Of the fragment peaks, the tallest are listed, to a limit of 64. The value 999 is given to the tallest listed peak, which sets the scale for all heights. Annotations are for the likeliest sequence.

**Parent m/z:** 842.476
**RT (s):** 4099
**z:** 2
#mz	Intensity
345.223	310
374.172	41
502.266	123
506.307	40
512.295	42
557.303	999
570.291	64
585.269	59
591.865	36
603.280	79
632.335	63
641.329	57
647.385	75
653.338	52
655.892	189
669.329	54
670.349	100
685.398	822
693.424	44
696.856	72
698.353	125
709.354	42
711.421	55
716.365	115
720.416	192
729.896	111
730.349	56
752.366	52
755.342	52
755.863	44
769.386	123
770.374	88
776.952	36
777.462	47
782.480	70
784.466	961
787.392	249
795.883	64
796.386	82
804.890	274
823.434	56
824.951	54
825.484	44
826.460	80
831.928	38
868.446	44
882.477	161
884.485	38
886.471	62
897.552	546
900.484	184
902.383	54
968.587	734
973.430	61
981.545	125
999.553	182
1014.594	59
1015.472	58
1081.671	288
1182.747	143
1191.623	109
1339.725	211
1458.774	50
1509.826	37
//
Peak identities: {"y3": 345.223, "y5": 557.303, "y6": 685.398, "y7": 784.466, "y8": 897.552, "y9": 968.587, "y10": 1081.671, "y11(2+)": 591.865, "y12(2+)": 655.892, "y13(2+)": 720.416, "y14(2+)": 776.952, "b3": 374.172, "b5": 603.280, "b6": 716.365, "b8": 900.484, "b9": 999.553, "b12": 1339.725, "b14": 1509.826, "y12-NH3(2+)": 647.385, "b5-H2O": 585.269, "b6-H2O": 698.353, "b7-H2O": 769.386, "b7-NH3": 770.374, "b8-H2O": 882.477, "b9-H2O": 981.545}
Leading candidate: MLEQTLAIVKPDAVR (confidence 99%)
Chemical formula: C74H130N20O22S | Calculated mass: 1682.9389 Da | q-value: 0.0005

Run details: Sample details: organism: acid mine drainage microbial community; material: biofilm; time: time point 0; setting: laboratory bioreactor, 40 °C, aerobic. Proteins were digested with trypsin. The spectra come from LTQ Orbitrap Velos, and fragmentation was by CID.